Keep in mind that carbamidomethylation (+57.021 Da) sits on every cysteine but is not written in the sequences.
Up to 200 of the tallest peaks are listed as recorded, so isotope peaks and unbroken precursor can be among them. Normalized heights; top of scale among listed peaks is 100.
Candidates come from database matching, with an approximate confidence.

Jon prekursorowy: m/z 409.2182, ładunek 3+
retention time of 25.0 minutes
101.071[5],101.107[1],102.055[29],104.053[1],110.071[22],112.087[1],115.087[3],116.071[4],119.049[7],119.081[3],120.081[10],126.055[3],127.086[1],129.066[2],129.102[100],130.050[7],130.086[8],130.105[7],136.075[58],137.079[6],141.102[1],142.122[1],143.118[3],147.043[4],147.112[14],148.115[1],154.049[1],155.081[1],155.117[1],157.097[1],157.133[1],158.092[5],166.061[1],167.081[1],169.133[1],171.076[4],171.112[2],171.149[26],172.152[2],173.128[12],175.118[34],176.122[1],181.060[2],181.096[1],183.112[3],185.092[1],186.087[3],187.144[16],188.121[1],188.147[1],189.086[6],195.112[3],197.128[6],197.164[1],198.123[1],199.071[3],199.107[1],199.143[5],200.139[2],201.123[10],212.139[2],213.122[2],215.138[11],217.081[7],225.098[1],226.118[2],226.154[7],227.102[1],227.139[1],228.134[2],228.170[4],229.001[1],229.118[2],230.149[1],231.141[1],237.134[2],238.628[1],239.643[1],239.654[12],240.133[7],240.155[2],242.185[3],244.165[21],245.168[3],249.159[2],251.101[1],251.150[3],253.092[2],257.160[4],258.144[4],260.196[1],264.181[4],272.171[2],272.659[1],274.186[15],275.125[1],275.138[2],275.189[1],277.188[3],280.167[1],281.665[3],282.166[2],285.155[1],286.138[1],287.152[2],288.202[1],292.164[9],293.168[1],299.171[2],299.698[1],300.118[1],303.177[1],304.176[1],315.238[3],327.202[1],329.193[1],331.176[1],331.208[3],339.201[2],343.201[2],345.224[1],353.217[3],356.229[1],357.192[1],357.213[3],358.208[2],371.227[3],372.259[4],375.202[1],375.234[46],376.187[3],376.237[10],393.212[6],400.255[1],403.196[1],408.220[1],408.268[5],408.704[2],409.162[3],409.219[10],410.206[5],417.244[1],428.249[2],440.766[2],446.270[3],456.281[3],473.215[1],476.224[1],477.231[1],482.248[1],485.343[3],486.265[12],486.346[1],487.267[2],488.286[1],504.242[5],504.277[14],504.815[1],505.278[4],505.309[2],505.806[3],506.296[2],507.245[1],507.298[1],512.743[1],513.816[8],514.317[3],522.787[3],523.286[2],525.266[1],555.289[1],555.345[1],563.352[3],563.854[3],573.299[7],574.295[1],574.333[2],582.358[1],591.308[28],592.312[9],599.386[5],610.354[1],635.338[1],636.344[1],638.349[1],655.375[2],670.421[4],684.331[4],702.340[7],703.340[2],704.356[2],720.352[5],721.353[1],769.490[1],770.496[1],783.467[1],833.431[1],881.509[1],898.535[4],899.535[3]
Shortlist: {"YKTIESETVR": "98%"}
Formula: C53H88N14O19
Monoisotopic mass: 1224.6350 Da
Precursor mass error: -1.8 ppm
Explained intensity: 37%
Species: Homo sapiens
Residues whose order the peaks leave open: Y1-K2
Marked peaks: immonium Y 136.075, y3 375.234, y1 175.118, immonium E 102.055, y5 591.308, y2 274.186, y4 504.277, y4-H2O 486.265, y3 iso1 376.237, precursor+++ 409.219, y5 iso1 592.312, b2 292.164, y5-H2O 573.299, y6-H2O 702.340, b3 393.212, immonium Y iso1 137.079, y1-NH3 158.092, y6 720.352, y4 iso1 505.278, y2-NH3 257.160, y9-H2O++ 522.787, b3-NH3 376.187, b4 506.296, y3-NH3 358.208, y4-H2O iso1 487.267, y5-H2O++ 287.152, y6-H2O iso1 703.340, b2-NH3 275.138, y9-H2O++ iso1 523.286, b6-H2O 704.356, b3-H2O 375.202, immonium R-NH3 112.087, b2 iso1 293.168, y6 iso1 721.353, b4 iso1 507.298, y1 iso1 176.122, y3++ 188.121, y2 iso1 275.189, y7 833.431, b4-H2O 488.286, b5 635.338, immonium K 101.107

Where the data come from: This sample is of Homo sapiens origin. Sample conditions: method: strong cation exchange fractionation; extract: strong cation exchange peptide fraction; fraction: SCX fraction X. Digestion of the proteins employed trypsin. Fragmentation mode: HCD.